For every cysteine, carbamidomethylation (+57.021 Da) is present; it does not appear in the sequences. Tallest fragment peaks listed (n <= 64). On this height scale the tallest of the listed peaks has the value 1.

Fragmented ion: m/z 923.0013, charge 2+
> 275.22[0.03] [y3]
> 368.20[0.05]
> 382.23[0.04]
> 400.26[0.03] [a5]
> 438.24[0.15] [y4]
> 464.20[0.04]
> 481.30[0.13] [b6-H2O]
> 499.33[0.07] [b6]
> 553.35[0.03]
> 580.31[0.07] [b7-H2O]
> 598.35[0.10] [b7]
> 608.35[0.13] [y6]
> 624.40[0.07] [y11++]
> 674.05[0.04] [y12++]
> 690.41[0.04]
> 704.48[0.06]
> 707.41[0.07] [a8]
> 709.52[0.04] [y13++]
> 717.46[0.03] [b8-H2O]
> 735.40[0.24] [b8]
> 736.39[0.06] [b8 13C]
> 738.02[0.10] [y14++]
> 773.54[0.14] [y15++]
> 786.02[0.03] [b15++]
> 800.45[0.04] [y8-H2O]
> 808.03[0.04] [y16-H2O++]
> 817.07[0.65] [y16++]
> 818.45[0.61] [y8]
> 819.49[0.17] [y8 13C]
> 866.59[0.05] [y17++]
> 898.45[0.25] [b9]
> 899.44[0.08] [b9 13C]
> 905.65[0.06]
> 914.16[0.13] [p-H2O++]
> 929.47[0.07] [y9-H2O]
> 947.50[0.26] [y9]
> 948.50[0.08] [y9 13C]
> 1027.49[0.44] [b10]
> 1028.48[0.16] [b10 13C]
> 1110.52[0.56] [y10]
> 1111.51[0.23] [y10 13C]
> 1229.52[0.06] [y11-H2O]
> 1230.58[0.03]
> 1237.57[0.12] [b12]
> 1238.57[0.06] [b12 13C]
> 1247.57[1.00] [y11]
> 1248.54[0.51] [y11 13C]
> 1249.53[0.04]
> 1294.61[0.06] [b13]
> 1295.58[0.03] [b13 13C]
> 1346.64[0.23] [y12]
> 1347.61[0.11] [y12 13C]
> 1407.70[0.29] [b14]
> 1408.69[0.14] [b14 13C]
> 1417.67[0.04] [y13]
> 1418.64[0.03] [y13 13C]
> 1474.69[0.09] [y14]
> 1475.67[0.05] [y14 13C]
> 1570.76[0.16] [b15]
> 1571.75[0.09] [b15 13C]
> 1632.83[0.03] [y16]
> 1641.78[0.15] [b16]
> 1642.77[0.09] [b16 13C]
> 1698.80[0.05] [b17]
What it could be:
1. LVSAGAVHYEPLGLYAGK, near certain
Elemental formula: C86H133N21O24
Error: +2.6 ppm
Share of listed intensity explained: 96%
Order not fixed by the main ion series: P11-L12

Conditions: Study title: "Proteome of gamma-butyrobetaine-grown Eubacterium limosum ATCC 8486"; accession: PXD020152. The sample derives from Eubacterium limosum. Cells lysed (RIPA, urea/thiourea), TCA precipitated, reduced, alkylated, trypsin digested; online 2D LC (high-pH C18 in 8 fractions, then low-pH C18) on Orbitrap Fusion, data-dependent MS/MS. Sample details: strain: ATCC 8486; genome: CP019962.1; material: cells; treatment: gamma-butyrobetaine as growth substrate; dose: 50 mM; medium: defined anaerobic low salt medium. The protease used was trypsin. Data acquired on Orbitrap Fusion. Fragment tolerance: 0.5 m/z.